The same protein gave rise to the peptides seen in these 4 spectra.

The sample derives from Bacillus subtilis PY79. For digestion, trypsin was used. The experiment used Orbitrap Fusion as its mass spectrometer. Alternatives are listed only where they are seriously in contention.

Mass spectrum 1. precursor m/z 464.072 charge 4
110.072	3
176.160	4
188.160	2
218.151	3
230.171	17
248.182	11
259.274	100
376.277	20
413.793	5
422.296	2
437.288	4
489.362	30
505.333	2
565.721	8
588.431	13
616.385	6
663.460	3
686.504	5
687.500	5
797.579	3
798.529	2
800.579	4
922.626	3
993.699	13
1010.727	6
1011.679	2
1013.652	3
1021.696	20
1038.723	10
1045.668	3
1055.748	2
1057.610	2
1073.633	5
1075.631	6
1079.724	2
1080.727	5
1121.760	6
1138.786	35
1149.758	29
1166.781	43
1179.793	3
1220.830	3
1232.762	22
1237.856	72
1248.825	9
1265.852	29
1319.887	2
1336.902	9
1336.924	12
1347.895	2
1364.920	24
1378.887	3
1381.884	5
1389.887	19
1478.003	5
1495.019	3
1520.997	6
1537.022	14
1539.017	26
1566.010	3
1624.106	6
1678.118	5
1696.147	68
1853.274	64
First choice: (+229.16)-VK(+229.16)RPVQVVLK(+229.16)
Conf.: 0.99
Could also be: n/a
Ions assigned:
110.072	3 ?
176.160	4 ?
188.160	2 ?
218.151	3 ?
230.171	17 tag ion
248.182	11 ?
259.274	100 ?
376.277	20 y1
413.793	5 ?
422.296	2 ?
437.288	4 ?
489.362	30 y2
505.333	2 ?
565.721	8 ?
588.431	13 y3
616.385	6 ?
663.460	3 ?
686.504	5 b2
687.500	5 y4
797.579	3 ?
798.529	2 y5-NH3
800.579	4 ?
922.626	3 b4-NH3
993.699	13 ?
1010.727	6 a5
1011.679	2 y7
1013.652	3 ?
1021.696	20 b5-NH3
1038.723	10 b5
1045.668	3 ?
1055.748	2 ?
1057.610	2 ?
1073.633	5 ?
1075.631	6 ?
1079.724	2 ?
1080.727	5 ?
1121.760	6 ?
1138.786	35 a6
1149.758	29 b6-NH3
1166.781	43 b6
1179.793	3 ?
1220.830	3 ?
1232.762	22 ?
1237.856	72 a7
1248.825	9 b7-NH3
1265.852	29 b7
1319.887	2 ?
1336.902	9 ?
1336.924	12 a8
1347.895	2 b8-NH3
1364.920	24 b8
1378.887	3 ?
1381.884	5 ?
1389.887	19 ?
1478.003	5 b9
1495.019	3 ?
1520.997	6 ?
1537.022	14 ?
1539.017	26 ?
1566.010	3 ?
1624.106	6 ?
1678.118	5 ?
1696.147	68 ?
1853.274	64 precursor

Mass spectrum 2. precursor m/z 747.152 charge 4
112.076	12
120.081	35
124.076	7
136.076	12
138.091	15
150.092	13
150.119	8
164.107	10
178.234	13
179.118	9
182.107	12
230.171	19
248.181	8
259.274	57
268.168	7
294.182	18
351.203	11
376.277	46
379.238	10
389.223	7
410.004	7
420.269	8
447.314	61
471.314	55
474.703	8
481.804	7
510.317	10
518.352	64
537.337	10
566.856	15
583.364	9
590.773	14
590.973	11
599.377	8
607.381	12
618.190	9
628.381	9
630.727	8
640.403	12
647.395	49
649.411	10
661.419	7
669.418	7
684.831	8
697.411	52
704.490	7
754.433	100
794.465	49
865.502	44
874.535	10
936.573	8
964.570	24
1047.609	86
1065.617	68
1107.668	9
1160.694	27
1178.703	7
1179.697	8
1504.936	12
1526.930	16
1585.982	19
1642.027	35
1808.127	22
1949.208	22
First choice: (+229.16)-LQPEGPLTLFGYSAGC(+57.02)SLAFEAAK(+229.16)
Conf.: 0.98
Could also be: n/a
Ions assigned:
112.076	12 ?
120.081	35 imm. F
124.076	7 ?
136.076	12 imm. Y
138.091	15 ?
150.092	13 ?
150.119	8 ?
164.107	10 ?
178.234	13 ?
179.118	9 ?
182.107	12 ?
230.171	19 tag ion
248.181	8 ?
259.274	57 ?
268.168	7 int GPL
294.182	18 ?
351.203	11 ?
376.277	46 y1
379.238	10 ?
389.223	7 y5-NH3++
410.004	7 ?
420.269	8 ?
447.314	61 y2
471.314	55 b2
474.703	8 ?
481.804	7 ?
510.317	10 ?
518.352	64 y3
537.337	10 ?
566.856	15 ?
583.364	9 ?
590.773	14 ?
590.973	11 ?
599.377	8 ?
607.381	12 ?
618.190	9 ?
628.381	9 ?
630.727	8 ?
640.403	12 ?
647.395	49 y4
649.411	10 ?
661.419	7 ?
669.418	7 a4
684.831	8 ?
697.411	52 b4
704.490	7 ?
754.433	100 b5
794.465	49 y5
865.502	44 y6
874.535	10 ?
936.573	8 a7
964.570	24 b7
1047.609	86 b8-H2O
1065.617	68 b8
1107.668	9 ?
1160.694	27 b9-H2O
1178.703	7 b9
1179.697	8 b9 isotope
1504.936	12 ?
1526.930	16 ?
1585.982	19 ?
1642.027	35 ?
1808.127	22 ?
1949.208	22 ?

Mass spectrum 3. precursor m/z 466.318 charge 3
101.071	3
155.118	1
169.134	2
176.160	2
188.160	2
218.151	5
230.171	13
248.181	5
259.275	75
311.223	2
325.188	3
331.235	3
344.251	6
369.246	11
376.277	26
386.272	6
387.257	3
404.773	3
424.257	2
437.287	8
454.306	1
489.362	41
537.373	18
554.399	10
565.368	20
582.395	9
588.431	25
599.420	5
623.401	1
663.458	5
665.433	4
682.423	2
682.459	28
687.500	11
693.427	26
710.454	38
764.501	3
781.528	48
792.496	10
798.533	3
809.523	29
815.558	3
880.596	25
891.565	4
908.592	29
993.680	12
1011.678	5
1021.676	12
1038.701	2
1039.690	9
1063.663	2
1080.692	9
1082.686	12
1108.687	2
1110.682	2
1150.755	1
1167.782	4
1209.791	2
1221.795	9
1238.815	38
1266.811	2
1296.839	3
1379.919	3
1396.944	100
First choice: (+229.16)-RPVQVVLK(+229.16)
Conf.: 0.99
Could also be: n/a
Ions assigned:
101.071	3 imm. Q
155.118	1 ?
169.134	2 ?
176.160	2 ?
188.160	2 ?
218.151	5 ?
230.171	13 tag ion
248.181	5 ?
259.275	75 ?
311.223	2 ?
325.188	3 int PVQ
331.235	3 ?
344.251	6 y4++
369.246	11 ?
376.277	26 y1
386.272	6 b1
387.257	3 ?
404.773	3 ?
424.257	2 int PVQV
437.287	8 ?
454.306	1 ?
489.362	41 y2
537.373	18 ?
554.399	10 a3
565.368	20 b3-NH3
582.395	9 b3
588.431	25 y3
599.420	5 ?
623.401	1 ?
663.458	5 ?
665.433	4 ?
682.423	2 ?
682.459	28 a4
687.500	11 y4
693.427	26 b4-NH3
710.454	38 b4
764.501	3 ?
781.528	48 a5
792.496	10 b5-NH3
798.533	3 y5-NH3
809.523	29 b5
815.558	3 y5
880.596	25 a6
891.565	4 b6-NH3
908.592	29 b6
993.680	12 a7
1011.678	5 y7
1021.676	12 b7
1038.701	2 ?
1039.690	9 ?
1063.663	2 ?
1080.692	9 ?
1082.686	12 ?
1108.687	2 ?
1110.682	2 ?
1150.755	1 ?
1167.782	4 ?
1209.791	2 ?
1221.795	9 ?
1238.815	38 ?
1266.811	2 ?
1296.839	3 ?
1379.919	3 ?
1396.944	100 precursor

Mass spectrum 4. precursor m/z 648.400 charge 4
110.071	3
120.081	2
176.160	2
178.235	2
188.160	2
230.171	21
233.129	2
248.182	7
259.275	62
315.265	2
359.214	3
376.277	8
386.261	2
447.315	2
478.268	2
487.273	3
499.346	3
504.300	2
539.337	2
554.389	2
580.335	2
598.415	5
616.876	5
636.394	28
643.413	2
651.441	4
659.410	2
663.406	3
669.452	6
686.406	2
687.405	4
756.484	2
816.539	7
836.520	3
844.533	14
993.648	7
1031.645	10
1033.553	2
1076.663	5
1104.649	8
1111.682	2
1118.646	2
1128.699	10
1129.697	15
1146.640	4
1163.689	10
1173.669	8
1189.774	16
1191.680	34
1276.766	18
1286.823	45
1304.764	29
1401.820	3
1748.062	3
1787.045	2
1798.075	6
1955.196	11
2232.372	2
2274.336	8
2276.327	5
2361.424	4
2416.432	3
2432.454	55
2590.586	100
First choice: (+229.16)-EQK(+229.16)PYSLPPVK(+229.16)PYK(+229.16)
Conf.: 0.99
Could also be: n/a
Ions assigned:
110.071	3 ?
120.081	2 ?
176.160	2 ?
178.235	2 ?
188.160	2 ?
230.171	21 tag ion
233.129	2 ?
248.182	7 ?
259.275	62 ?
315.265	2 ?
359.214	3 b1
376.277	8 y1
386.261	2 ?
447.315	2 ?
478.268	2 ?
487.273	3 b2
499.346	3 ?
504.300	2 ?
539.337	2 y2
554.389	2 int PVK(+229.16)
580.335	2 ?
598.415	5 ?
616.876	5 ?
636.394	28 y3
643.413	2 ?
651.441	4 int PPVK(+229.16)
659.410	2 ?
663.406	3 ?
669.452	6 ?
686.406	2 ?
687.405	4 ?
756.484	2 ?
816.539	7 a3
836.520	3 ?
844.533	14 b3
993.648	7 y4
1031.645	10 ?
1033.553	2 ?
1076.663	5 ?
1104.649	8 b5
1111.682	2 ?
1118.646	2 ?
1128.699	10 ?
1129.697	15 ?
1146.640	4 ?
1163.689	10 a6
1173.669	8 b6-H2O
1189.774	16 y6
1191.680	34 b6
1276.766	18 a7
1286.823	45 y7
1304.764	29 b7
1401.820	3 b8
1748.062	3 ?
1787.045	2 ?
1798.075	6 ?
1955.196	11 b11
2232.372	2 y13
2274.336	8 ?
2276.327	5 ?
2361.424	4 ?
2416.432	3 ?
2432.454	55 ?
2590.586	100 precursor

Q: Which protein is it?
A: Surfactin synthase subunit 3 (srfAC, Q08787).

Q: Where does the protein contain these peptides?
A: VKRPVQVVLK (75-84), RPVQVVLK (77-84), EQKPYSLPPVKPYK (171-184), LQPEGPLTLFGYSAGCSLAFEAAK (1108-1131).

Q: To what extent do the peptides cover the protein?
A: Of 1275 residues, they cover 48 (4%).